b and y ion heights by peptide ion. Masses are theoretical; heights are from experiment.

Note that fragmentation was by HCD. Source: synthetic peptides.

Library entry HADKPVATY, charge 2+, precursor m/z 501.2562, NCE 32
182.08	860	y1
209.10	941	b2
275.14	137	b5 2+
283.13	999	y2
324.13	347	b3
324.68	186	b6 2+
354.17	93	y3
360.20	363	b7 2+
410.72	346	b8 2+
452.23	523	b4
453.23	96	y4
549.28	59	b5
550.29	341	y5
648.35	483	b6
678.38	51	y6
719.38	622	b7
793.41	189	y7
820.43	107	b8
864.45	350	y8

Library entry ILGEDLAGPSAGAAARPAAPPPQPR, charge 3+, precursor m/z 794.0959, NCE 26
175.12	77	y1
227.18	131	b2
272.17	11	y2
284.20	42	b3
413.24	59	b4
528.27	119	b5
641.35	55	b6
678.88	87	y14 2+
691.39	20	y6
712.39	78	b7
714.40	32	y15 2+
806.44	420	y17 2+
834.95	999	y18 2+
870.47	691	y19 2+
927.01	130	y20 2+
1049.05	32	y22 2+
1077.56	326	y23 2+

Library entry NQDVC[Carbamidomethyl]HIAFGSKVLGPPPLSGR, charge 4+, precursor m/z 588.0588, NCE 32
175.12	92	y1
243.11	169	b2
265.16	58	y5 2+
313.68	238	y6 2+
319.17	146	y3
358.14	69	b3
362.21	346	y7 2+
377.65	37	b6 2+
432.26	129	y4
529.31	999	y5
578.33	59	y17 3+
626.36	708	y6
631.68	34	y18 3+
632.87	54	y13 2+
664.70	97	y19 3+
703.04	140	y20 3+
706.41	101	y14 2+
723.41	541	y7
741.92	277	y15 2+
754.29	52	b6
780.44	738	y8
798.47	41	y16 2+
813.91	51	b15 2+
867.00	74	y17 2+
893.52	479	y9
938.41	46	b8
992.59	136	y10

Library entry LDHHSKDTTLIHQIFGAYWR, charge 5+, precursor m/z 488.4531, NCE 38
175.12	462	y1
229.12	76	b2
262.63	70	y3 2+
298.15	32	y4 2+
359.69	32	b6 2+
361.20	999	y2
366.18	123	b3
417.20	51	b7 2+
466.91	52	b12 3+
503.24	78	b4
509.60	154	b13 3+
518.25	40	b9 2+
524.26	613	y3
574.79	149	b10 2+
595.30	132	y4
596.31	46	b15 3+
631.33	87	b11 2+
652.32	358	y5
699.86	260	b12 2+
755.38	50	b19 3+
763.89	90	b13 2+
1148.57	40	b10
1261.65	71	b11

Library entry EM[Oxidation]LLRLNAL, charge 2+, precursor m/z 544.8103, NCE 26
132.10	631	y1
203.14	581	y2
277.09	369	b2
443.74	230	b7 2+
479.26	267	b8 2+
586.37	494	y5
699.45	465	y6
812.54	999	y7
886.48	250	b7
957.52	383	b8

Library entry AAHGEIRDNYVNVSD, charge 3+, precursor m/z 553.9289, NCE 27
134.04	158	y1
143.08	6	b2
221.08	273	y2
280.14	37	b3
320.15	10	y3
466.20	12	b5
482.73	50	b9 2+
564.27	260	b10 2+
613.80	210	b11 2+
662.31	32	y11 2+
670.82	999	b12 2+
720.35	264	b13 2+
763.87	38	b14 2+
1127.52	13	b10
1226.59	16	b11
1340.63	14	b12

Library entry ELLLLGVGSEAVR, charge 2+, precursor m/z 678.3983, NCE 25
175.12	29	y1
243.13	198	b2
274.19	16	y2
345.22	20	y3
356.22	367	b3
359.20	1	y7 2+
444.25	31	y9 2+
469.30	314	b4
474.27	23	y4
500.79	32	y10 2+
557.33	56	y11 2+
561.30	72	y5
582.39	126	b5
613.88	4	y12 2+
618.32	429	y6
639.41	54	b6
717.39	134	y7
738.48	58	b7
774.41	999	y8
795.50	16	b8
882.53	4	b9
887.49	478	y9
1000.58	192	y10
1011.57	2	b10
1082.61	2	b11
1113.66	61	y11
1181.68	3	b12

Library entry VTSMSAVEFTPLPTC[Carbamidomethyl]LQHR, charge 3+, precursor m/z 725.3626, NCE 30
175.12	66	y1
201.12	253	b2
288.16	74	b3
312.18	67	y2
357.18	20	y5 2+
440.24	48	y3
456.23	390	y7 2+
512.77	23	y8 2+
553.32	44	y4
561.30	432	y9 2+
577.27	57	b6
611.82	171	y10 2+
676.33	64	b7
685.36	105	y11 2+
713.35	59	y5
749.88	119	y12 2+
799.41	182	y13 2+
805.38	51	b8
814.40	59	y6
834.93	90	y14 2+
878.45	198	y15 2+
911.45	999	y7
943.97	49	y16 2+
987.48	183	y17 2+
1024.54	71	y8
1038.01	45	y18 2+
1121.59	989	y9
1222.64	179	y10
1369.70	91	y11
1498.75	64	y12

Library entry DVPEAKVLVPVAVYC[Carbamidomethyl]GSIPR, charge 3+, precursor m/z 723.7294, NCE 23
175.12	38	y1
215.10	124	b2
272.17	999	y2
312.16	11	b3
345.17	65	y6 2+
385.26	100	y3
426.71	217	y7 2+
472.29	59	y4
511.76	64	y9 2+
524.81	142	b10 2+
529.31	294	y5
574.34	81	b11 2+
609.82	738	y11 2+
659.39	229	b13 2+
689.34	414	y6
739.40	30	b7
740.92	61	b14 2+
820.94	33	b15 2+
849.45	14	b16 2+
852.40	478	y7
892.97	20	b17 2+
949.51	59	b18 2+
951.55	444	b9
978.04	120	y18 2+
1022.51	192	y9
1121.58	26	y10
1147.67	43	b11
1317.78	72	b13
1480.84	13	b14

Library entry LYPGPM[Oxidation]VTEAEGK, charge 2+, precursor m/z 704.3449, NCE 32
147.11	20	y1
204.13	97	y2
277.15	29	b2
333.18	14	y3
404.21	28	y4
440.71	2	y8 2+
489.23	144	y9 2+
517.74	43	y10 2+
533.26	13	y5
566.27	999	y11 2+
634.30	41	y6
647.80	27	y12 2+
733.37	41	y7
880.41	14	y8
977.46	23	y9
1034.48	42	y10
1131.54	85	y11

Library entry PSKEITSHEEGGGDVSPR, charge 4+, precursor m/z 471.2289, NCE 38
136.59	42	y2 2+
157.10	110	b3 2+
175.12	385	y1
180.11	38	y3 2+
185.09	87	b2
229.64	11	y4 2+
272.17	553	y2
313.19	59	b3
359.20	999	y3
399.19	31	b11 3+
418.20	19	b12 3+
440.73	55	b8 2+
442.23	99	b4
458.27	281	y4
505.25	69	b9 2+
555.31	41	b5
569.77	51	b10 2+
573.30	50	y5
598.28	40	b11 2+
626.79	59	b12 2+
630.32	17	y6
655.30	60	b13 2+
664.30	27	y13 2+
687.34	14	y7
712.82	112	b14 2+
743.39	13	b7
744.36	29	y8
880.45	16	b8
1309.60	11	b13
1327.59	23	y13

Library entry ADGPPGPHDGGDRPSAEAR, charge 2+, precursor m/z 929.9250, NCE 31
175.12	30	y1
246.16	107	y2
508.25	20	y10 2+
630.32	52	y6
682.82	12	y13 2+
711.33	8	y14 2+
759.86	42	y15 2+
786.42	81	y7
808.38	23	y16 2+
836.89	999	y17 2+
844.36	116	b9
1015.49	153	y10
1073.43	46	b12
1518.70	7	y15
1613.69	30	b17
1684.73	8	b18

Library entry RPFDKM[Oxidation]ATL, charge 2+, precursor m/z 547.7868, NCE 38
132.10	191	y1
233.15	441	y2
254.16	100	b2
396.20	87	b6 2+
401.23	180	b3
431.72	78	b7 2+
516.26	999	b4
644.35	873	b5
791.39	109	b6
862.42	51	b7

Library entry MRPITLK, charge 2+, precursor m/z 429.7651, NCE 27
147.11	862	y1
249.65	9	b4 2+
260.20	242	y2
288.15	182	b2
300.17	107	b5 2+
356.71	18	b6 2+
361.24	92	y3
364.24	19	y6 2+
474.33	11	y4
498.29	207	b4
571.38	219	y5
599.33	821	b5
712.42	999	b6
727.48	11	y6